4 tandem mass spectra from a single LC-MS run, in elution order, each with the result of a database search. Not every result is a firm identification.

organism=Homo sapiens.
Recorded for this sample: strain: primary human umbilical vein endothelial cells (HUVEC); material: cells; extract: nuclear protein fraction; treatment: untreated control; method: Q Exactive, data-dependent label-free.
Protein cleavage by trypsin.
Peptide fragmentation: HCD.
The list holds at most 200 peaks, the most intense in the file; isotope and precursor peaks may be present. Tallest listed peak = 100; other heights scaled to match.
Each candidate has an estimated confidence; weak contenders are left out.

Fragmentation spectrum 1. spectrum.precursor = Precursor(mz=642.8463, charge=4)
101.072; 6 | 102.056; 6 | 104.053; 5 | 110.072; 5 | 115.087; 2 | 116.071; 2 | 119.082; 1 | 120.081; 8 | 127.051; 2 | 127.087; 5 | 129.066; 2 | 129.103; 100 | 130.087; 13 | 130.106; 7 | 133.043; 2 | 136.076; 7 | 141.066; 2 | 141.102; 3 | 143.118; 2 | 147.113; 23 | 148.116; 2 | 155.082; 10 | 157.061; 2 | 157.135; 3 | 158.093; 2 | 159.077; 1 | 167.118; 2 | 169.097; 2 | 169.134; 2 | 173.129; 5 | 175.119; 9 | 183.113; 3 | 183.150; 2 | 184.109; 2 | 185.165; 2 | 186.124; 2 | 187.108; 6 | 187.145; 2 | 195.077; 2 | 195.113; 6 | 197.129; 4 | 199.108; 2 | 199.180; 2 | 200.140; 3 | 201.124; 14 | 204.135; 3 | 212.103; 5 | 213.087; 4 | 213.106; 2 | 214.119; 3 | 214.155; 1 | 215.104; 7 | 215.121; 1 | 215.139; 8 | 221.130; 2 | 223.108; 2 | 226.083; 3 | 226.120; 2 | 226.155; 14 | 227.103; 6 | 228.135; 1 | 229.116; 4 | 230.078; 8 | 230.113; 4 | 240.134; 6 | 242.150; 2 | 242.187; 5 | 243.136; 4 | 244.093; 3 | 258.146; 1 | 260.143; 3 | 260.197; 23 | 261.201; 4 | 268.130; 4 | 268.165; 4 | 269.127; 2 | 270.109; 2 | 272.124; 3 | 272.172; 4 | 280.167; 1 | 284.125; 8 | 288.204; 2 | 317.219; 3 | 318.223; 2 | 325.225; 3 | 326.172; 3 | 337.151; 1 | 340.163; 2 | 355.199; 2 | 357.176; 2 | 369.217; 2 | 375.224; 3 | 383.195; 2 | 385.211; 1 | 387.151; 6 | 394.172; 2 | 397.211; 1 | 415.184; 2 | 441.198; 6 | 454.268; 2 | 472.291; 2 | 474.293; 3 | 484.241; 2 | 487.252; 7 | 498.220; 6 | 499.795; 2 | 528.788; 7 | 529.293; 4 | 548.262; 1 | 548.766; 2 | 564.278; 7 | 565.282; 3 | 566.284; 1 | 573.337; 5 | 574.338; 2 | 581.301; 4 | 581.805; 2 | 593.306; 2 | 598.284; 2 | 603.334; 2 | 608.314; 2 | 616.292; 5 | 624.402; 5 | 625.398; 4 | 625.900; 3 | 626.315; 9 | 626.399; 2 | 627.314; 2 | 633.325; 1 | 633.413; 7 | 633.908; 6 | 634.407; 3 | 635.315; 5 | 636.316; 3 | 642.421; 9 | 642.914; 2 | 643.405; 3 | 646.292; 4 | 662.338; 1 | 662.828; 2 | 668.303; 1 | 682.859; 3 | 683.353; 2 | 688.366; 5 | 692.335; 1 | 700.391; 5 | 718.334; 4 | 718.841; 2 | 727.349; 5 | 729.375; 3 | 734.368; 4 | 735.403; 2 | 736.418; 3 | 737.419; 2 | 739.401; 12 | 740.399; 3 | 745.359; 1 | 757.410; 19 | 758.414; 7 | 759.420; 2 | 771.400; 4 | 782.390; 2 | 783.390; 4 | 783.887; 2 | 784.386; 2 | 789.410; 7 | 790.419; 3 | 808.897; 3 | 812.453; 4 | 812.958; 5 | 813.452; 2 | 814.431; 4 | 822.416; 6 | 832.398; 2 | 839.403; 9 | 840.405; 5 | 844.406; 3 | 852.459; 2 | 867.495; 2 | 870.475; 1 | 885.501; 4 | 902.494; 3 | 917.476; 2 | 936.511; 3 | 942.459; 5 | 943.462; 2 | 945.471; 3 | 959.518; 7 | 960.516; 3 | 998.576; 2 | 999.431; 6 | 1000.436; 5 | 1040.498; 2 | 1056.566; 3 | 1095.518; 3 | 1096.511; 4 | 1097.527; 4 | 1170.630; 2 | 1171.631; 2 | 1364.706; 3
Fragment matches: 147.113 (y1+ +K), 260.197 (y2+ +I), 375.224 (y3+ +D), 474.293 (y4+ +V), 603.334 (y5+ +E), 700.391 (y6+ +P), 757.410 (y7+ +G), 885.501 (y8+ +K), 499.795 (y9++ +L), 812.453 (y15++), 260.143 (b2+ +MK), 646.292 (b6+), 745.359 (b7+ +V), 945.471 (b9+ +SL), 1170.630 (b11+ +PK), 129.103 (y1-H2O+), 130.087 (y1-NH3+), 242.187 (y2-H2O+), 739.401 (y7-H2O+), 867.495 (y8-H2O+), 727.349 (b7-H2O+), 917.476 (a9+), 272.124 (int GDV), 284.125 (int GPE), 325.225 (int PKV), 326.172 (int PEV), 383.195 (int GPEV), 387.151 (int GDVD), 415.184 (int EGDL), 441.198 (int PEVD), 454.268 (int PKVE), 626.315 (int PKVEGD), 102.056 (Imm-E), 104.053 (Imm-M), 130.106 (y1-H2O+ M+1), 148.116 (y1+ M+1), 261.201 (y2+ M+1), 627.314 (int PKVEGD M+1), 740.399 (y7-H2O+ M+1), 758.414 (y7+ M+1), 759.420 (y7+ M+2), 812.958 (y15++ M+1), 1171.631 (b11+ M+1)
Peptide: MKGDVDVSLPKVEGDLKGPEVDIK
Chance of being right: 90%
Other contenders: n/a
Error: +1.7 ppm; Explained intensity: 38%; Backbone bonds with an ion: 14 of 23; Observed mass: 2567.356 Da; Order not fixed by the main ion series: M1-K2, G3-D6, S8-L9, P10-K11, V12-D15

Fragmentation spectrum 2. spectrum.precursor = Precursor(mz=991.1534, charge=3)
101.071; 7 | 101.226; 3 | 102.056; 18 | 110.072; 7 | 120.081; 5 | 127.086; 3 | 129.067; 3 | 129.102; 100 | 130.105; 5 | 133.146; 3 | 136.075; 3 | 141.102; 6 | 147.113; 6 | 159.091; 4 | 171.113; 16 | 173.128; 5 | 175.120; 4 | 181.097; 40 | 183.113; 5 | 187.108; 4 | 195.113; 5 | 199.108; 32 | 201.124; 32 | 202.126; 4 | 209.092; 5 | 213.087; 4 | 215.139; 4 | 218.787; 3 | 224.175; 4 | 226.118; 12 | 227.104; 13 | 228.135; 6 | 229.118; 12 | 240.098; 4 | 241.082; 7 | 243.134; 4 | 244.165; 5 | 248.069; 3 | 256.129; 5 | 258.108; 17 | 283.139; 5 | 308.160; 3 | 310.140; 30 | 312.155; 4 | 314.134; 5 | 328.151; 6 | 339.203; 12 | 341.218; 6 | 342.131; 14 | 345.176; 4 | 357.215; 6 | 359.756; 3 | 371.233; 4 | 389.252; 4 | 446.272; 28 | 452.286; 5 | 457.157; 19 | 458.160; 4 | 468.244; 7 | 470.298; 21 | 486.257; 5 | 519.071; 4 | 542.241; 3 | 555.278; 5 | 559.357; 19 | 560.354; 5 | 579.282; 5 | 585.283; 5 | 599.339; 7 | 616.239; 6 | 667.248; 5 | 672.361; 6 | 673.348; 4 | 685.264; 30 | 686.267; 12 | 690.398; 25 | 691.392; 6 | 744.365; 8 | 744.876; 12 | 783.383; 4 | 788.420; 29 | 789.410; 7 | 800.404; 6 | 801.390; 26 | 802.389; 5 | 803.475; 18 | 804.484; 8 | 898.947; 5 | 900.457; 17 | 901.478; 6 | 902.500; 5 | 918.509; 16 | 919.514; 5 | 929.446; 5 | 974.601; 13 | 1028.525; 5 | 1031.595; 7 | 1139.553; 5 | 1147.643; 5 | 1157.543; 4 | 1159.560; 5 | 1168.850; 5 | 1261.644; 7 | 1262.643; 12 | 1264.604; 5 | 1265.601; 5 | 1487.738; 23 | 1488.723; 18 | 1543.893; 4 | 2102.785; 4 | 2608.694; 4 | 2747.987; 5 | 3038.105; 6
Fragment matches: 147.113 (y1+ +K), 389.252 (y3+ +NK), 446.272 (y4+ +G), 559.357 (y5+ +L), 690.398 (y6+ +M), 803.475 (y7+ +I), 918.509 (y8+ +D), 1031.595 (y9+ +L), 1261.644 (y11+ +DD), 1487.738 (y13+ +PE), 744.365 (y13++), 229.118 (b2+ +DL), 357.215 (b3+ +K), 470.298 (b4+ +I), 599.339 (b5+ +E), 801.390 (b7+ +SD), 900.457 (b8+ +V), 1028.525 (b9+ +Q), 579.282 (b10++ +E), 129.102 (y1-H2O+), 901.478 (y8-NH3+), 898.947 (y16-H2O++), 339.203 (b3-H2O+), 452.286 (b4-H2O+), 783.383 (b7-H2O+), 1139.553 (b10-H2O+), 201.124 (a2+), 310.140 (int EPT-H2O), 328.151 (int EPT), 342.131 (int PED), 457.157 (int PEDD), 685.264 (int PEDDLD), 101.071 (Imm-Q), 102.056 (Imm-E), 130.105 (y1-H2O+ M+1), 202.126 (a2+ M+1), 458.160 (int PEDD M+1), 686.267 (int PEDDLD M+1), 802.389 (b7+ M+1), 804.484 (y7+ M+1), 919.514 (y8+ M+1)
Peptide: DLKIESDVQEPTEPEDDLDIMLGNKK
Chance of being right: 99%
Other contenders: n/a
Error: +0.1 ppm; Explained intensity: 54%; Backbone bonds with an ion: 18 of 25; Observed mass: 2970.438 Da; Order not fixed by the main ion series: D1-L2, S6-D7, P11-E13, P14-E15, N24-K25

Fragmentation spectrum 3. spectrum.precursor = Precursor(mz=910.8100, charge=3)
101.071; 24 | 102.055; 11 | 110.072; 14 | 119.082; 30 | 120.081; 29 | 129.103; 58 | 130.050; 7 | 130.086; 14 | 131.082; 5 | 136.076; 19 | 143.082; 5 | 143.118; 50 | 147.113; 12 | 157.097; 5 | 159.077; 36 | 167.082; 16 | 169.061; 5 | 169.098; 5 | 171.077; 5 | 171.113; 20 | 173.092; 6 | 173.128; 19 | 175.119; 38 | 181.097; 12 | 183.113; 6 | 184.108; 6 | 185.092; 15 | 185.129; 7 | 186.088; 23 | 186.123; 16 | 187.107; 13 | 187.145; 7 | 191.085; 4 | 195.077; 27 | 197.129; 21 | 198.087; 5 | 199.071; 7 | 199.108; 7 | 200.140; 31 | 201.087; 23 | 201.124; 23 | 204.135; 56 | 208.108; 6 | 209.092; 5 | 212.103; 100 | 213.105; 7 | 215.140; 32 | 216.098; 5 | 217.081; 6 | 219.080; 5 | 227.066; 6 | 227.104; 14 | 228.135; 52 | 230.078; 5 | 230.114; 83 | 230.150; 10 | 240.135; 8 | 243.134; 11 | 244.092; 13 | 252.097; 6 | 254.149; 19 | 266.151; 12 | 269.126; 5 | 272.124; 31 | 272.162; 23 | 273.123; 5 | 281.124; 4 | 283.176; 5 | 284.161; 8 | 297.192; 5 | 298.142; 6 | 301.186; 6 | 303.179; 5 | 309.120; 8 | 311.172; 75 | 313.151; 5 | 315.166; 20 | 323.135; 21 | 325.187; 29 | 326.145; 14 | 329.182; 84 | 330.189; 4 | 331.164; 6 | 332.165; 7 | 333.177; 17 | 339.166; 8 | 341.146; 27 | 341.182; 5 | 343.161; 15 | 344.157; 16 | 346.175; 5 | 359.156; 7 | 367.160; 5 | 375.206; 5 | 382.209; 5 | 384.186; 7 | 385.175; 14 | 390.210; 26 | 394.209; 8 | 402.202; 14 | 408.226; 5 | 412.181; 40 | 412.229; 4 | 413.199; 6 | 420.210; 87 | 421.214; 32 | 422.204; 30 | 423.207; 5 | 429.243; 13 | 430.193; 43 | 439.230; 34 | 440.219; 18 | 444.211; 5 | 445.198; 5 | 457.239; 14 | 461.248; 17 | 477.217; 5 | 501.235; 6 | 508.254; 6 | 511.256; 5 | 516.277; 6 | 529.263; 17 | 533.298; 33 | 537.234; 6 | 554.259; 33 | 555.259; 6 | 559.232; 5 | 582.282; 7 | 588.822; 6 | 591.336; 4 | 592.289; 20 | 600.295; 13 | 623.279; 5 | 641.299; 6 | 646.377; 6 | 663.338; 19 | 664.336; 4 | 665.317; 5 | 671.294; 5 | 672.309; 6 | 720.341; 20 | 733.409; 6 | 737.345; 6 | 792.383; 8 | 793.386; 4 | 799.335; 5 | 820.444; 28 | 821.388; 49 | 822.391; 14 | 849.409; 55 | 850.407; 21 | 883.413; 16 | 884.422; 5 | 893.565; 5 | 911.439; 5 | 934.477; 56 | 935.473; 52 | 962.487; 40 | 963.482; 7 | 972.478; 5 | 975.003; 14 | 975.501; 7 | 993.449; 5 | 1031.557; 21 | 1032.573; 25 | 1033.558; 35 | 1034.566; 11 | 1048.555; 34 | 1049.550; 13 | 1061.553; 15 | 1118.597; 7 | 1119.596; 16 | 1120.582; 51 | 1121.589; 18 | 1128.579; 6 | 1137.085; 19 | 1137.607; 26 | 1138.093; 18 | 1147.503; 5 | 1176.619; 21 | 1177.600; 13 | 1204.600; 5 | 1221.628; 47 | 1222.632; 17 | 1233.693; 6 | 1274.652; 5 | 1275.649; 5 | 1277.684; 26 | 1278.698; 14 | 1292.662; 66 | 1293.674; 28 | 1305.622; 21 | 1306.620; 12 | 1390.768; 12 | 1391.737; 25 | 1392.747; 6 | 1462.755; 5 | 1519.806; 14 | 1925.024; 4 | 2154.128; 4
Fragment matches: 147.113 (y1+ +K), 204.135 (y2+ +G), 333.177 (y3+ +E), 420.210 (y4+ +S), 533.298 (y5+ +I), 646.377 (y6+ +I), 733.409 (y7+ +S), 820.444 (y8+ +S), 1048.555 (y10+ +LD), 588.822 (y11++ +K), 1277.684 (y12+ +T), 1390.768 (y13+ +I), 1519.806 (y14+ +E), 975.003 (y18++), 1031.557 (y19++ +I), 1137.085 (y21++ +PN), 228.135 (b3+ +GGI), 329.182 (b4+ +T), 457.239 (b5+ +Q), 129.103 (y1-H2O+), 130.086 (y1-NH3+), 186.123 (y2-H2O+), 187.107 (y2-NH3+), 315.166 (y3-H2O+), 402.202 (y4-H2O+), 1128.579 (y21-NH3++), 311.172 (b4-H2O+), 439.230 (b5-H2O+), 440.219 (b5-NH3+), 993.449 (b10-NH3+), 200.140 (a3+), 301.186 (a4+), 429.243 (a5+), 254.149 (int GIT-H2O), 272.162 (int GIT), 325.187 (int PNI), 343.161 (int IND), 430.193 (int INDS), 554.259 (int PNIND), 101.071 (Imm-Q), 102.055 (Imm-E), 421.214 (y4+ M+1), 555.259 (int PNIND M+1), 975.501 (y18++ M+1), 1049.550 (y10+ M+1), 1278.698 (y12+ M+1)
Peptide: GGITQPNINDSLEITKLDSSIISEGK at M+1
Chance of being right: 60%
Other contenders: GGITQPN[Deamidated]INDSLEITKLDSSIISEGK (prob. 25%)
Observed mass: 2729.408 Da (M+1 peak)

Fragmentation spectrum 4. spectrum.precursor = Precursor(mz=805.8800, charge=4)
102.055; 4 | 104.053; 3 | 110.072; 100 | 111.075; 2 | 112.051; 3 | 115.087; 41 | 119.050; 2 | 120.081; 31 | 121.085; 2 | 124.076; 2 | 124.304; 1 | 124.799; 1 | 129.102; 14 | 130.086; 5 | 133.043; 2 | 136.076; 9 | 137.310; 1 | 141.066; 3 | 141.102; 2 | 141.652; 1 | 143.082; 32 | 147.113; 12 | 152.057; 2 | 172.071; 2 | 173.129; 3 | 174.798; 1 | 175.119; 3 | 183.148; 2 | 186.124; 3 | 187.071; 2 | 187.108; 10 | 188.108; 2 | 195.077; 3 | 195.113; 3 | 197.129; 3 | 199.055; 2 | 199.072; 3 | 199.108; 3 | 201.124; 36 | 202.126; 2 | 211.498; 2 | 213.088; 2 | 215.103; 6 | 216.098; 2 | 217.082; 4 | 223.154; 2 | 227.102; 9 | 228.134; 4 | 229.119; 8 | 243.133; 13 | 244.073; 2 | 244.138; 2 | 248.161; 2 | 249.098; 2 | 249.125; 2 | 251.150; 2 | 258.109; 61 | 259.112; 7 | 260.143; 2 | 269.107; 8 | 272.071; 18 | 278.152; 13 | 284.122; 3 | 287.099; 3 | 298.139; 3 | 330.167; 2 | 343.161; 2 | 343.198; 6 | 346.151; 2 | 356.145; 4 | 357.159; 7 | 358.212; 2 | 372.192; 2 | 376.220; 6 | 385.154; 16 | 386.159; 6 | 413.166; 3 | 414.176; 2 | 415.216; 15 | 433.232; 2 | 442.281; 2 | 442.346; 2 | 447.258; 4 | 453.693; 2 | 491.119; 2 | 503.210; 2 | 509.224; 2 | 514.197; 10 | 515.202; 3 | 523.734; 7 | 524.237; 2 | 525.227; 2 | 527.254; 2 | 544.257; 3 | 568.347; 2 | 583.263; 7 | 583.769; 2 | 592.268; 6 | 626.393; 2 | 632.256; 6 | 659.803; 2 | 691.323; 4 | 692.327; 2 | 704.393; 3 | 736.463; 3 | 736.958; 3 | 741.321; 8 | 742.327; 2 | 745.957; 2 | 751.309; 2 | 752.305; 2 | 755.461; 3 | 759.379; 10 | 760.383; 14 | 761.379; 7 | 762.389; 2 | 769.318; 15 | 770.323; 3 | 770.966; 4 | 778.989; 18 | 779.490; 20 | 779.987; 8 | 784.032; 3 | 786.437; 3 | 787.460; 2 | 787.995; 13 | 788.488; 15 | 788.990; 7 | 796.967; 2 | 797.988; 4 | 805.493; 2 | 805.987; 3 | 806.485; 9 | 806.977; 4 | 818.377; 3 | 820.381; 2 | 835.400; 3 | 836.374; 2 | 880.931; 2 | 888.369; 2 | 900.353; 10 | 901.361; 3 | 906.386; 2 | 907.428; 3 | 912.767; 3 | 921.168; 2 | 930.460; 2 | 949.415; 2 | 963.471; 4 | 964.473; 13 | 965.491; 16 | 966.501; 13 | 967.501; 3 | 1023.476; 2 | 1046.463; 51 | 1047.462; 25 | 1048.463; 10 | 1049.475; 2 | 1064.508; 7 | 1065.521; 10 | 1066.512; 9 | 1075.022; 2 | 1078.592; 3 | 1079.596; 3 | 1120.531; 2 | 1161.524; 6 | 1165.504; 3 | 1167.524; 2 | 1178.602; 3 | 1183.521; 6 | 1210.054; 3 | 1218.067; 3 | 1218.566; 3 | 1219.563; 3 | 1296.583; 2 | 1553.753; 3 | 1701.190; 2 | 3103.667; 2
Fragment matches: 147.113 (y1+ +K), 278.152 (y2+ +M), 415.216 (y3+ +H), 544.257 (y4+ +E), 691.323 (y5+ +F), 949.415 (y7+ +EE), 1046.463 (y8+ +P), 523.734 (y8++), 1183.521 (y9+ +H), 592.268 (y9++), 143.082 (b2+ +AA), 258.109 (b3+ +D), 129.102 (y1-H2O+), 130.086 (y1-NH3+), 260.143 (y2-H2O+), 1165.504 (y9-H2O+), 583.263 (y9-H2O++), 525.227 (b6-H2O+), 115.087 (a2+), 187.071 (int AD), 199.108 (int PE-CO), 201.124 (int DL-CO), 223.154 (int LH-CO), 227.102 (int PE), 229.119 (int DL), 249.125 (int FT), 251.150 (int LH), 269.107 (int HM), 330.167 (int DLT), 356.145 (int PEE), 414.176 (int FEH), 632.256 (int PEEFE), 769.318 (int PEEFEH), 102.055 (Imm-E), 104.053 (Imm-M), 110.072 (Imm-H), 120.081 (Imm-F), 111.075 (Imm-H M+1), 121.085 (Imm-F M+1), 202.126 (int DL-CO M+1), 259.112 (b3+ M+1), 524.237 (y8++ M+1), 583.769 (y9-H2O++ M+1), 692.327 (y5+ M+1), 770.323 (int PEEFEH M+1), 1047.462 (y8+ M+1), 1048.463 (y8+ M+2), 1049.475 (y8+ M+3)
Peptide: AADLN[Deamidated]GDLTATREEFTAFLHPEEFEHMK
Chance of being right: 80%
Other contenders: AADLNGDLTATREEFTAFLHPEEFEHMK at M+1 (prob. 10%)
Observed mass: 3219.491 Da